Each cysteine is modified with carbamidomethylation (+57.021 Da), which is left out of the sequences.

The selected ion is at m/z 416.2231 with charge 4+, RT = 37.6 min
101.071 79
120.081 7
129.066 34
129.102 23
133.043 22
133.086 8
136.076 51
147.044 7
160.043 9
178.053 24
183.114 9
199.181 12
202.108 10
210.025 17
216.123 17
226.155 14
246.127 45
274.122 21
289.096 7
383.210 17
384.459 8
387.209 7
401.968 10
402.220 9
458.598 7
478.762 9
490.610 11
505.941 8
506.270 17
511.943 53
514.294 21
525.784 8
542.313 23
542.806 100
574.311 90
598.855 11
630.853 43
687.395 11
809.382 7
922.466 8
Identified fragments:
y(6)	809.382
y(7)	922.466
y(8)(2+)	525.784
y(9)(2+)	574.311
y(9)(3+)	383.210
y(10)(2+)	630.853
y(11)(2+)	687.395
y(11)(3+)	458.598
y(12)(3+)	511.943
y(13)(4+)	401.968
b(2)	129.066
b(3)	289.096
y(1)-H2O	129.102
y(9)-CH4SO(2+)	542.313
y(10)-CH4SO(2+)	598.855
a(2)	101.071
PK internal	226.155
CL-CO internal	246.127
CL internal	274.122
CLL internal	387.209
imm. C(cam)	133.043
y(13)(4+) iso1	402.220
Interpretation: GACLLPKIETM[Oxidation]REK
Certainty: 99%
Modifications: oxidation on M11
Monoisotopic mass: 1660.8640 Da
Matched intensity: 61%
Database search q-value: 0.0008
Species: Bos taurus
Observed mass: 1660.863 Da

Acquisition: Taxonomy: Homo sapiens. The sample: genotype: CPE knockout. Digestion enzyme: none used. Data were collected on Orbitrap Exploris 480.